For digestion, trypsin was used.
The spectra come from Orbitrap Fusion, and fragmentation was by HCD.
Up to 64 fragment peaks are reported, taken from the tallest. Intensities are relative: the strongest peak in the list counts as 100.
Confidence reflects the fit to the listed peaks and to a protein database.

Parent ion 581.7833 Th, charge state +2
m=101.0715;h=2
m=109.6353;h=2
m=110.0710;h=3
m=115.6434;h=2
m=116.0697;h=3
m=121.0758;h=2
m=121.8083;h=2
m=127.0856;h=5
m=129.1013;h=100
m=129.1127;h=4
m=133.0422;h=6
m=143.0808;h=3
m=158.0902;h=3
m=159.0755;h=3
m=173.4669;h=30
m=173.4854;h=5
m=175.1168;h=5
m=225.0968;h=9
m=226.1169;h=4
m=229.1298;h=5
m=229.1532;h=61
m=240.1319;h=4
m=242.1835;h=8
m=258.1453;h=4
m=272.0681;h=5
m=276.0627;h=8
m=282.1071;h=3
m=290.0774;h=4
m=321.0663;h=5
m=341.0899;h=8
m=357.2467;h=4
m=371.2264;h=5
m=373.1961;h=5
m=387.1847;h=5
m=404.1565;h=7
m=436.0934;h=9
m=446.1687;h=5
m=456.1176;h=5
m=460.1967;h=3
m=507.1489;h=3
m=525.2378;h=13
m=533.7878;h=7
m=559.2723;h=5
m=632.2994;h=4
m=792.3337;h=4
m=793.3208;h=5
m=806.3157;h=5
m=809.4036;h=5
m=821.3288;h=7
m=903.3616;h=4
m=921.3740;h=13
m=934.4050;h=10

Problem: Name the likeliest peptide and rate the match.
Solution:
- LKEC[Carbamidomethyl]C[Carbamidomethyl]DKPL [99%]

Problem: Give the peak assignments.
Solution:
* 229.1532 = y2
* 921.3740 = y7
* 525.2378 = y8^2
* 934.4050 = b7
* 436.0934 = internal-C[Carbamidomethyl]C[Carbamidomethyl]D
* 242.1835 = b2
* 404.1565 = internal-C[Carbamidomethyl]DK
* 133.0422 = immonium C(cam)
* 806.3157 = b6
* 371.2264 = b3
* 357.2467 = y3
* 792.3337 = y6
* 632.2994 = y5
* 903.3616 = y7-H2O

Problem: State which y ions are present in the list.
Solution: y2, y3, y5, y6, y7 and y8.

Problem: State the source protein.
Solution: Albumin (ALB, P02769, Bos taurus), residues 298 to 306.